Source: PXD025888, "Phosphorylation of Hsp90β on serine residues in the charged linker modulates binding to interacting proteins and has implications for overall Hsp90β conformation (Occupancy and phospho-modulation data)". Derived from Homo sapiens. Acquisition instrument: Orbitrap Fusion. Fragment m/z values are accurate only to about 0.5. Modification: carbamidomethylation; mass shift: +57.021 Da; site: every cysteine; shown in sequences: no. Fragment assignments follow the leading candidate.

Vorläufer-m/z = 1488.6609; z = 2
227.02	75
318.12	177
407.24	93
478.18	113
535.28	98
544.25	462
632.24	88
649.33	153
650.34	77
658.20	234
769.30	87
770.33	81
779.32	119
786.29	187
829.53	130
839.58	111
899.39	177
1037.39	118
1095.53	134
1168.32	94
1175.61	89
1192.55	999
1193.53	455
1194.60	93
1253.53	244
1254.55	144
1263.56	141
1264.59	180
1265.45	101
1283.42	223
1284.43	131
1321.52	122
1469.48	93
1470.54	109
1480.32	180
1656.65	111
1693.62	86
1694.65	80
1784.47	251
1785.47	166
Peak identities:
m/z 318.12: y(2) +YK[Label:13C(6)15N(2)]
m/z 544.25: y(4) +PE
m/z 658.20: y(5) +N
m/z 786.29: y(6) +Q
m/z 899.39: y(7) +I
m/z 1095.53: y(9) +PV
m/z 1192.55: y(10) +P
m/z 1321.52: y(11) +E
m/z 1693.62: y(14) +GEW
m/z 478.18: b(4)
m/z 779.32: b(6) +WD
m/z 1037.39: b(8) +EE
m/z 1168.32: b(9) +M
m/z 1283.42: b(10) +D
m/z 1469.48: b(12) +GE
m/z 1784.47: b(14) +WE
m/z 769.30: y(6)-NH3
m/z 1175.61: y(10)-NH3
m/z 1193.53: y(10) iso1
m/z 1284.43: b(10) iso1
m/z 1694.65: y(14) iso1
m/z 1785.47: b(14) iso1
Sequence: K[Label:13C(6)15N(2)]PEDWDEEMDGEWEPPVIQNPEYK[Label:13C(6)15N(2)]
Conf.: very high
Precursor error: -2.3 ppm | Share of listed intensity explained: 68% | Bond coverage: 14 of 23 | Source protein: Calreticulin (CALR, P27797) | Residues: 249-272 | Protein's organism: Homo sapiens | Order not fixed by the main ion series: K1-D4, W5-D6, G11-E12, P16-V17, P21-E22, Y23-K24